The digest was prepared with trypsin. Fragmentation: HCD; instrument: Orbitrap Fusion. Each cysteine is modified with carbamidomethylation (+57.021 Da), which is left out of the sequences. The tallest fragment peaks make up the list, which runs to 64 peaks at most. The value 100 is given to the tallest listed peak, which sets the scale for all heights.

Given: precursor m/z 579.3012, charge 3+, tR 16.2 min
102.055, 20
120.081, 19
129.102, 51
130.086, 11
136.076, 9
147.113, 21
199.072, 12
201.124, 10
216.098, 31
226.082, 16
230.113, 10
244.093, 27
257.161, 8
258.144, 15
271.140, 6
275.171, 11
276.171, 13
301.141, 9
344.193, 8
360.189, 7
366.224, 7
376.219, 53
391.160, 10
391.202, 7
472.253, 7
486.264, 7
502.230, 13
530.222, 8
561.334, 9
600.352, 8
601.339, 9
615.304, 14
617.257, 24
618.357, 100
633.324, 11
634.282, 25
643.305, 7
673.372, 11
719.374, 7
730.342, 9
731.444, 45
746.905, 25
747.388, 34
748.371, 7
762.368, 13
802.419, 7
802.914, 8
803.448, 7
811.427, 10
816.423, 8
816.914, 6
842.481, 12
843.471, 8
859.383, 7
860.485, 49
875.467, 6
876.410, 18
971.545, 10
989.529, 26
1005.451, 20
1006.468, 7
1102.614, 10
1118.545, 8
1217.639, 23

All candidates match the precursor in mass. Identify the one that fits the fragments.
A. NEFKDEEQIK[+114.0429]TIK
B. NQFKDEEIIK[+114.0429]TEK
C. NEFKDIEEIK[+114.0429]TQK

Answer: C

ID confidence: 99%
Marked peaks: 147.113 y1 +K, 275.171 y2 +Q, 376.219 y3 +T, 618.357 y4 +K[+114.0429], 731.444 y5 +I, 366.224 y5^2, 860.485 y6 +E, 989.529 y7 +E, 1102.614 y8 +I, 1217.639 y9 +D, 673.372 y10^2 +K, 746.905 y11^2 +F, 811.427 y12^2 +E, 244.093 b2 +NE, 391.160 b3 +F, 634.282 b5 +KD, 876.410 b7 +IE, 1005.451 b8 +E, 1118.545 b9 +I, 129.102 y1-H2O, 130.086 y1-NH3, 257.161 y2-H2O, 258.144 y2-NH3, 600.352 y4-H2O, 601.339 y4-NH3, 842.481 y6-H2O, 486.264 y7-H2O^2, 802.419 y12-H2O^2, 802.914 y12-NH3^2, 226.082 b2-H2O, 502.230 b4-NH3, 617.257 b5-NH3, 730.342 b6-NH3, 859.383 b7-NH3, 216.098 a2, 230.113 internal TQ, 276.171 internal FK, 344.193 internal K[+114.0429]T, 472.253 internal K[+114.0429]TQ, 102.055 immonium E, 120.081 immonium F